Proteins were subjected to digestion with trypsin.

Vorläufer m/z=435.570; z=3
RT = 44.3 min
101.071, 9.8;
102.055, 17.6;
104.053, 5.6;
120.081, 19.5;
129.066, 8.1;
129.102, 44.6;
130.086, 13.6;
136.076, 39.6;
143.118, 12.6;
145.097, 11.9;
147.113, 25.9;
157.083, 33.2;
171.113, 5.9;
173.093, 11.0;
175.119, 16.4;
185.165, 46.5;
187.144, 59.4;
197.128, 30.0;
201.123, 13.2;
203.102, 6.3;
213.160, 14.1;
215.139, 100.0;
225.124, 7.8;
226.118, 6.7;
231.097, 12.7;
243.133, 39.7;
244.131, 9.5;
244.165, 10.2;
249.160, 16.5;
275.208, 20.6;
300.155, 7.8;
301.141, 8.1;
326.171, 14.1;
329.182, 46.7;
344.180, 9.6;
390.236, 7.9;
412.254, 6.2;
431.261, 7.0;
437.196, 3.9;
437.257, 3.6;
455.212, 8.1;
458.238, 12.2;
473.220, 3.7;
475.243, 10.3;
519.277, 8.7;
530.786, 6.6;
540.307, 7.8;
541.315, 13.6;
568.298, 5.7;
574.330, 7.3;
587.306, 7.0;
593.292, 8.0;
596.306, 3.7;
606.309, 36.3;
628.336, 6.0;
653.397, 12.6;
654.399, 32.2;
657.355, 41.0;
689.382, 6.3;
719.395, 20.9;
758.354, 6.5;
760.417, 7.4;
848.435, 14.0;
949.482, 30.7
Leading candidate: IEITEISEDKK
Reliability: tentative, 50%
Other candidates: IEITELSEDKK (tentative, 50%)
Annotation for the leading candidate: 215.14 is a2 | 129.10 is y1-H2O | 243.13 is b2 | 606.31 is y5 | 949.48 is y8 | 147.11 is y1 | 719.40 is y6 | 275.21 is y2 | 102.06 is Imm-E | 326.17 is int(EIT-H2O) | 848.44 is y7 | 130.09 is y1-NH3 | 475.24 is y8++ | 344.18 is int(EIT) | 519.28 is y4 | 390.24 is y3 | 225.12 is b2-H2O | 587.31 is y10-H2O++ | 568.30 is b5-H2O | 596.31 is y10++